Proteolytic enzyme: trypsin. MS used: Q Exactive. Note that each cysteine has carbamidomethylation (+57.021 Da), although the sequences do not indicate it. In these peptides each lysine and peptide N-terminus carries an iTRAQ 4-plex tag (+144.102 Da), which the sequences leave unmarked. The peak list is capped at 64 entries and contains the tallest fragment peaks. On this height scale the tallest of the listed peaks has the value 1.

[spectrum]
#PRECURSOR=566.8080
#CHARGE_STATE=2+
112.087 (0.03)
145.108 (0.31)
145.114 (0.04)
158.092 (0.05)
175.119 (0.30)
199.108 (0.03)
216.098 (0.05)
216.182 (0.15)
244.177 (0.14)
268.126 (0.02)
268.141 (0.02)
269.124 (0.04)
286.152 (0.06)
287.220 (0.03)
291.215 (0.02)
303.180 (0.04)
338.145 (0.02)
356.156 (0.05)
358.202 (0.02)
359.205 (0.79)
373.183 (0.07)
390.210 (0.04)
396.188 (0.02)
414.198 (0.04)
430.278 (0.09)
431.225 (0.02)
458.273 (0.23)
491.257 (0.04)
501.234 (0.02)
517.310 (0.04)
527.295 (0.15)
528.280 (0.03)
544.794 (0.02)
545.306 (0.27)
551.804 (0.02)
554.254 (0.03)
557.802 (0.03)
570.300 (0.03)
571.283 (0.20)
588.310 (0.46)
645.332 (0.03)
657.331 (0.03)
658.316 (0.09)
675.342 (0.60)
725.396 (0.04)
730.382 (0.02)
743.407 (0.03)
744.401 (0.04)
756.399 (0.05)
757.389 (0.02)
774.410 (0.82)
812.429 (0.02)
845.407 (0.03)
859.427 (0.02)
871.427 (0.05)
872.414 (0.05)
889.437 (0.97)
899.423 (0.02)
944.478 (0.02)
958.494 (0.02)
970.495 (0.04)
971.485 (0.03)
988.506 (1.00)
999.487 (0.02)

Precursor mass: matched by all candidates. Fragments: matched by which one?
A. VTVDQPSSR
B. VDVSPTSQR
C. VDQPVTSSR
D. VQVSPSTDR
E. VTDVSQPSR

Answer: B, VDVSPTSQR. In terms of matched b and y ions, the counts are 4 for A, 14 for B, 6 for C, 4 for D and 6 for E.

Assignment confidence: almost certain
Annotated peaks: 175.119: y1 | 303.180: y2 | 390.210: y3 | 491.257: y4 | 588.310: y5 | 675.342: y6 | 774.410: y7 | 889.437: y8 | 244.177: b1 | 359.205: b2 | 458.273: b3 | 545.306: b4 | 743.407: b6 | 958.494: b8 | 158.092: y1-NH3 | 286.152: y2-NH3 | 373.183: y3-NH3 | 570.300: y5-H2O | 571.283: y5-NH3 | 657.331: y6-H2O | 658.316: y6-NH3 | 756.399: y7-H2O | 757.389: y7-NH3 | 871.427: y8-H2O | 872.414: y8-NH3 | 527.295: b4-H2O | 725.396: b6-H2O | 812.429: b7-H2O | 216.182: a1 | 430.278: a3 | 517.310: a4 | 557.802: precursor-H2O^2+ | 199.108: internal PT | 216.098: internal SQ | 414.198: internal PTSQ | 112.087: imm R-NH3 | 145.108: whole tag